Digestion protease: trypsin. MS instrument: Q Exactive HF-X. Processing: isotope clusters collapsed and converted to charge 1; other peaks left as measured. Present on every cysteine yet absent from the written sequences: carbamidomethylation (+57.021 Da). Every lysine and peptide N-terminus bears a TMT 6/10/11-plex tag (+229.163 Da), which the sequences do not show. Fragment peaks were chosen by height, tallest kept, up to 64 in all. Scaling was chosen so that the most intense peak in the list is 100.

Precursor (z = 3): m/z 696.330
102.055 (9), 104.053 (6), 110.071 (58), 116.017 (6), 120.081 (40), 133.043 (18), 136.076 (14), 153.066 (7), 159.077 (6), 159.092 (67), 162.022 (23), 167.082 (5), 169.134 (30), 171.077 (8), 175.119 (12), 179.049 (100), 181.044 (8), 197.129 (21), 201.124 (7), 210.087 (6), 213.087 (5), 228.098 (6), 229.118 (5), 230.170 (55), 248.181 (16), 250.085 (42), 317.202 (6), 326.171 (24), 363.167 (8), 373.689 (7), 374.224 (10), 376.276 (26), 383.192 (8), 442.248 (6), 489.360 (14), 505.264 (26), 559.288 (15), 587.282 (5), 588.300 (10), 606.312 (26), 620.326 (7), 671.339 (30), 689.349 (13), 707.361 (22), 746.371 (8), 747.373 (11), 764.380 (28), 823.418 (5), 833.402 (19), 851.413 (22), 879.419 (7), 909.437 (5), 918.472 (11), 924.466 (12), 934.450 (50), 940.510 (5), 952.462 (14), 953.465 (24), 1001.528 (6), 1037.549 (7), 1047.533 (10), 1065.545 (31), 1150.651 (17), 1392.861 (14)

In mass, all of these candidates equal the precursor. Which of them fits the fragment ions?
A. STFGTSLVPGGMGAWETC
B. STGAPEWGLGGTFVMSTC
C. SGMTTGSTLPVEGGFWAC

Candidate C. b and y ions matched to peaks: 2 for A, 2 for B and 11 for C.

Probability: 99%
Fragment annotation: imm E 102.055; imm M 104.053; imm F 120.081; imm C(cam) 133.043; internal-TG 159.077; imm W 159.092; internal-PV-CO 169.134; y1 179.049; internal-PV 197.129; internal-VE-CO 201.124; internal-VE 229.118; tag ion 230.170; y2 250.085; b1 317.202; internal-PVE 326.171; b2 374.224; internal-PVEG 383.192; b3 505.264; internal-PVEGGF 587.282; b4-H2O 588.300; b4 606.312; b5-H2O 689.349; b5 707.361; b6-H2O 746.371; b6 764.380; a7 823.418; b7-H2O 833.402; b7 851.413; a8 924.466; b8-H2O 934.450; b8 952.462; a9 1037.549; b9-H2O 1047.533; b9 1065.545